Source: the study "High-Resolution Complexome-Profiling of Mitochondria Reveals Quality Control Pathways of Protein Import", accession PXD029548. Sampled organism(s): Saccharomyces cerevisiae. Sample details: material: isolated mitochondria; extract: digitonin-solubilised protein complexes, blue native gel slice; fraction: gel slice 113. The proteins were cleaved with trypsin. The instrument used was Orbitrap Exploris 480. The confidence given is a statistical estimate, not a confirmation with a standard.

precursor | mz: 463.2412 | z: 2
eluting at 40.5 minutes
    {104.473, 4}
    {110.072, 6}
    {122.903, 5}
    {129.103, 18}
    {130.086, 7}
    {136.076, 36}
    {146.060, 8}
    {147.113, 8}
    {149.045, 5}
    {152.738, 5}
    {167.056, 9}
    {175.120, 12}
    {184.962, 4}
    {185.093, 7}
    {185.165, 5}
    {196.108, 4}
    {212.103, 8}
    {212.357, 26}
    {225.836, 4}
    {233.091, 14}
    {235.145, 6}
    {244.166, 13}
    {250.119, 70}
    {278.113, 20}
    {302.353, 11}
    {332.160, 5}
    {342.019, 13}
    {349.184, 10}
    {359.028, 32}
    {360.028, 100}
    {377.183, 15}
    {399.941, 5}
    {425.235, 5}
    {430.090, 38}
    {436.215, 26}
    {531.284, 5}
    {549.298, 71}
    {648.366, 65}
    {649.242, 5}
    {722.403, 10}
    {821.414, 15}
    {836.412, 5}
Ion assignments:
- imm Y, 136.076
- y1, 175.120
- a2, 250.119
- b2, 278.113
- y3-NH3, 332.160
- y3, 349.184
- b3, 377.183
- y4, 436.215
- y5-H2O, 531.284
- y5, 549.298
- y6, 648.366
Assignment: NYVLSSSR
Confidence: firm, 99%
Mods: none
Formula: C39H64N12O14
Calculated monoisotopic mass: 924.4665 Da
Mass error: +1.5 ppm
Species: Saccharomyces cerevisiae
Observed mass: 924.468 Da